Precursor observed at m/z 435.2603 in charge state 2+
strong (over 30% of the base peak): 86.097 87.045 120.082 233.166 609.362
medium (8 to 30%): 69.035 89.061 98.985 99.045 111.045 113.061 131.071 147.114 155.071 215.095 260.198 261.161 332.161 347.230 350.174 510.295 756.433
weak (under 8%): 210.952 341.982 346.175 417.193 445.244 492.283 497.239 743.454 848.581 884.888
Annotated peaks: [(147.114, "y1"), (260.198, "y2"), (347.230, "y3"), (510.295, "y4"), (609.362, "y5"), (756.433, "y6"), (261.161, "b2"), (492.283, "y4-H2O"), (233.166, "a2"), (332.161, "int VYS-H2O"), (350.174, "int VYS"), (497.239, "int FVYS"), (86.097, "immonium L/I"), (120.082, "immonium F")]
Possible sequences:
#1 LFVYSLK | high, 99%
Calculated mass: 868.5058 Da
Intensity explained: 62%
Bonds covered: 6 of 6
Order not fixed by the main ion series: none

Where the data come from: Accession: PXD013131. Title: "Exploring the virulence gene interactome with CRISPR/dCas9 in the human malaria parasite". The biological material was derived from Plasmodium falciparum 3D7. Digestion protease: trypsin. Instrument = Q Exactive HF-X; fragmentation = HCD.